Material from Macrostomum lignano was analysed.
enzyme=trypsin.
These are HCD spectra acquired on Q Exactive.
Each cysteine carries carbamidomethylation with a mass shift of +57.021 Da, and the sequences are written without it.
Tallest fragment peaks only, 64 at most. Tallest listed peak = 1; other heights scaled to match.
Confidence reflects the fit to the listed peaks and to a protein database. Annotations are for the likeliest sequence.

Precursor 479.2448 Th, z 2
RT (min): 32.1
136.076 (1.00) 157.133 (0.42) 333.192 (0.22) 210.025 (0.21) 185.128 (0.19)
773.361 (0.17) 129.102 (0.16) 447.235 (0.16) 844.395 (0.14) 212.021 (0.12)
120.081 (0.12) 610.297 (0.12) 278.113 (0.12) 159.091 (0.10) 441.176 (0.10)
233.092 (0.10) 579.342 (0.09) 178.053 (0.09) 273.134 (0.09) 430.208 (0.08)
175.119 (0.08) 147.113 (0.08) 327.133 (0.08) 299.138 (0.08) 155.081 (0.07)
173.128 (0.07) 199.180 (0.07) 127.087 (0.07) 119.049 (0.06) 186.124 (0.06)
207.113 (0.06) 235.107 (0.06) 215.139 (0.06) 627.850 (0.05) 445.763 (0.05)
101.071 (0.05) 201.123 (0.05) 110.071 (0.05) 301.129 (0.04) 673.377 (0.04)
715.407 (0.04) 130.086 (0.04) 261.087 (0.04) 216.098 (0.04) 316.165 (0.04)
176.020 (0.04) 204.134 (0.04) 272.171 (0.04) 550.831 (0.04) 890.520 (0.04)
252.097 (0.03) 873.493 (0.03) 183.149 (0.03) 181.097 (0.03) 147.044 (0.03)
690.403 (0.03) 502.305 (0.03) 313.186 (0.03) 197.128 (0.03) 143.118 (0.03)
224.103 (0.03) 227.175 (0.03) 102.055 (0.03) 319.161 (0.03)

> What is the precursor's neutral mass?
With 1.00728 as the proton mass, (m/z − 1.00728) × 2 = 956.475 Da.

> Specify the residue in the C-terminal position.
Lysine, K.

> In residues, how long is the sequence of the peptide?
A total of 7 residues.

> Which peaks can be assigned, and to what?
- 136.08: immonium Y
- 157.13: a2
- 333.19: y2
- 185.13: b2
- 773.36: y5
- 129.10: y1-H2O
- 447.24: y3
- 844.40: y6
- 610.30: y4
- 278.11: int(YN)
- 159.09: immonium W
- 441.18: int(YYN)
- 273.13: int(NW-CO)
- 430.21: y3-NH3
- 147.11: y1
- 327.13: int(YY)
- 299.14: int(YY-CO)
- 207.11: int(AY-CO)
- 235.11: int(AY)
- 301.13: int(NW)
- 130.09: y1-NH3
- 316.17: y2-NH3

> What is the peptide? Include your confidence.
IAYYNWK
Assignment confidence: 0.99
Runners-up: none